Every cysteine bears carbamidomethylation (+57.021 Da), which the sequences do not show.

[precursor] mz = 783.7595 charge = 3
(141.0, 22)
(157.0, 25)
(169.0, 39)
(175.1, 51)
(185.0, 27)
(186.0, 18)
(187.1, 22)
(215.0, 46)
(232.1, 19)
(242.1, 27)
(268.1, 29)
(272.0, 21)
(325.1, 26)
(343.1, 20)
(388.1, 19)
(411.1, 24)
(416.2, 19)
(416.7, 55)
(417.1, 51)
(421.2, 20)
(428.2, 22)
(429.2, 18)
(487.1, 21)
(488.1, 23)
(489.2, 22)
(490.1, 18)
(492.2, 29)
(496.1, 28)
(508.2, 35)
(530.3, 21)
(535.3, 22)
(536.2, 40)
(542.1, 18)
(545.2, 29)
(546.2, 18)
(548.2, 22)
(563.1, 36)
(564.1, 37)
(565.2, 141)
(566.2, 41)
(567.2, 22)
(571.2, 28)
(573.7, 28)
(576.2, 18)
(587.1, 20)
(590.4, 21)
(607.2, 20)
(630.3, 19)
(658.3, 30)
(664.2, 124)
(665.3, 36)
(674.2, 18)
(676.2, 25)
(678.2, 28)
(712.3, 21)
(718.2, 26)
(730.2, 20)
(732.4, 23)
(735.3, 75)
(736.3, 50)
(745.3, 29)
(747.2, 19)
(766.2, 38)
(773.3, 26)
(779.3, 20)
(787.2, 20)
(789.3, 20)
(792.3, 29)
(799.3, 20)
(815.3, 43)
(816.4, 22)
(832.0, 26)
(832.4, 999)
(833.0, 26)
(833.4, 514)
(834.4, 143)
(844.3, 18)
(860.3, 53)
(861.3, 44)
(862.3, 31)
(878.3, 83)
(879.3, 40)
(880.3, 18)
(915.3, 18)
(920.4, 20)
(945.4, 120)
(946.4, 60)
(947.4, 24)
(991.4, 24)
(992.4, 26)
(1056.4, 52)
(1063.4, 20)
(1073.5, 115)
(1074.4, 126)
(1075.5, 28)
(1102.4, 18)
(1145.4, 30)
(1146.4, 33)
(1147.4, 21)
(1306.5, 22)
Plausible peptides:
1) LAACFLDSLATLQIPAVGYGIR 0.99
Molecular formula: C107H173N27O30S
Monoisotopic mass: 2348.2562 Da
Bond coverage: 13 of 21
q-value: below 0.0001
Protein: Alpha-1,4 glucan phosphorylase (Tery_0218, Q119W7)
Neutral mass: 2348.257 Da
Residues whose order the peaks leave open: L1-A2, A3-F5, D7-S8, A10-L12, Y19-I21
Explained peaks:
| m/z | ion |
|---|---|
| 832.4 | y8 |
| 565.2 | y5 |
| 1074.4 | y20-NH3++ or y20-H2O++ |
| 664.2 | y6 |
| 945.4 | y9 |
| 1073.5 | y10 |
| 878.3 | b8 |
| 735.3 | y7 |
| 946.4 | y9 isotope |
| 860.3 | b8-H2O |
| 175.1 | y1 |
| 815.3 | y8-NH3 |
| 566.2 | y5 isotope |
| 879.3 | b8 isotope |
| 665.3 | y6 isotope |
| 563.1 | b5 |
| 508.2 | y4 |
| 658.3 | b6-H2O |
| 1145.4 | b11-H2O |
| 545.2 | b5-H2O |
| 185.0 | b2 |
| 773.3 | b7-H2O |
| 676.2 | b6 |
| 991.4 | b9 |
| 548.2 | y5-NH3 |
| 816.4 | y8-NH3 isotope |

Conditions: The sample comes from Trichodesmium erythraeum IMS101. Recorded for this sample: strain: IMS101. Proteins were digested with trypsin. Instrument for these spectra: Orbitrap Fusion. Expect fragment mass errors of up to 0.5 m/z.